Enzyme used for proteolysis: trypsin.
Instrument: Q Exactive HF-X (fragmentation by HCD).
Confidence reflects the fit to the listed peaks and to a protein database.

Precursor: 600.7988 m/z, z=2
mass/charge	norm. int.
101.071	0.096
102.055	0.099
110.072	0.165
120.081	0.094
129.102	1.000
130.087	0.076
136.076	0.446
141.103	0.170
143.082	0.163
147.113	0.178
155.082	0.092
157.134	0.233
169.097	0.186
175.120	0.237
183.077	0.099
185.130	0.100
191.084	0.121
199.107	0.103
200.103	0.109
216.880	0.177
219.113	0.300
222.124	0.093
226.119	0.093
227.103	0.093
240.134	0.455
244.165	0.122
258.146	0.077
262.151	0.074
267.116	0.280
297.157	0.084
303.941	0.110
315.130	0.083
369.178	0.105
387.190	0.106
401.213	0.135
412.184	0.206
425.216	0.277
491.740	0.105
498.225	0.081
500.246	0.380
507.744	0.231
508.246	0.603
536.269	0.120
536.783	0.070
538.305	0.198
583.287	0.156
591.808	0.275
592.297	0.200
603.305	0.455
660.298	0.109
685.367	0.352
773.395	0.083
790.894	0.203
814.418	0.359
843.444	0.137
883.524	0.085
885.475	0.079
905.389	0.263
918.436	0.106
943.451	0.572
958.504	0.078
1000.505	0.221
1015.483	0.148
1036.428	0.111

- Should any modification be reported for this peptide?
  None to report.

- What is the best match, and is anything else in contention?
  EKEEFIYSR - high

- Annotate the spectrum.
  943.451: y7 | 240.134: b2-H2O | 136.076: immonium Y | 814.418: y6 | 685.367: y5 | 425.216: y3 | 175.120: y1 | 592.297: prec-NH3++ | 538.305: y4 | 536.269: y8++ | 387.190: b3 | 369.178: b3-H2O | 102.055: a1 | 120.081: immonium F | 498.225: b4-H2O | 258.146: b2 | 262.151: y2

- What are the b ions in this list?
  b2 and b3.

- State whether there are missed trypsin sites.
  The peptide has 1, after K2.

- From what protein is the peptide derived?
  Cytochrome c oxidase assembly factor 8 (Coa8, Q9CQW7), residues 109 to 117.